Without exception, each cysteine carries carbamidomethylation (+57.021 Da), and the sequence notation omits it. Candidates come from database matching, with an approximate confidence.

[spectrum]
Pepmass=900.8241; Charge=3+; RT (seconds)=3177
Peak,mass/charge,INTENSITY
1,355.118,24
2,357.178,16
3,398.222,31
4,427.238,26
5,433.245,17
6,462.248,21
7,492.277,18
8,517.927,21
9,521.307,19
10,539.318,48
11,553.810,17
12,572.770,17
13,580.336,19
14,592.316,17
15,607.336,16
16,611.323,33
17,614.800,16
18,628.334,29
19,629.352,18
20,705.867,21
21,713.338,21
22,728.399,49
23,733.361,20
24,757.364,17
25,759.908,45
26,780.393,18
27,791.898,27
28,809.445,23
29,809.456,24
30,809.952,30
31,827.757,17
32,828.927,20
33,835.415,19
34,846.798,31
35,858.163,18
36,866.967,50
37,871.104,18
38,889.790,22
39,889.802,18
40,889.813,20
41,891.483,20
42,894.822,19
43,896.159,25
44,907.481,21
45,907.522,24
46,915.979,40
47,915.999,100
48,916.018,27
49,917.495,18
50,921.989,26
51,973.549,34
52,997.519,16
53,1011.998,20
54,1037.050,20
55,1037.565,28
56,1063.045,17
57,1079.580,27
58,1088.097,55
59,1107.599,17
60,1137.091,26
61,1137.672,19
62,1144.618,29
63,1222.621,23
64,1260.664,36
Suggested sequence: ELGLNTEIVNVNGGAIAIGHPIGASGAR (confidence 90%)
Modifications: none | Molecular formula: C116H194N36O38 | Matched intensity: 24% | Cleavages seen: 8 of 27 | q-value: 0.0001 | Protein: 3-ketoacyl-CoA thiolase (NEF87_002392, A0ABY6HTA3) | Taxon: Candidatus Lokiarchaeum | Stretches of unproven order: E1-L4, N5-T6, V9-N10, N12-I16, A17-H20, P21-R28
Fragment annotation: 553.810: y(12)++; 628.334: b(6)+; 728.399: y(8)+; 757.364: b(7)+; 759.908: y(17)++; 809.445: y(18)++; 809.952: y(18)++ isotope; 894.822: parent-H2O+++; 907.481: y(20)-NH3++; 915.999: y(20)++; 1037.050: y(22)++; 1144.618: y(24)++

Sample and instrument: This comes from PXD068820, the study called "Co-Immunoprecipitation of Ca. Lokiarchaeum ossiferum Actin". The sample material stems from Candidatus Lokiarchaeum ossiferum. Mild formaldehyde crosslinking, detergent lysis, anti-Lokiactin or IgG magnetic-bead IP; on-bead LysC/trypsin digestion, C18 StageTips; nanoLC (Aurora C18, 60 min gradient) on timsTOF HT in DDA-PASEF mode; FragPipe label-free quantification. Sample details: material: formaldehyde-crosslinked cell lysate; treatment: anti-Lokiactin antibody pull-down; extract: immunoprecipitation, on-bead digest. The proteins underwent trypsin digestion. Measured on timsTOF HT.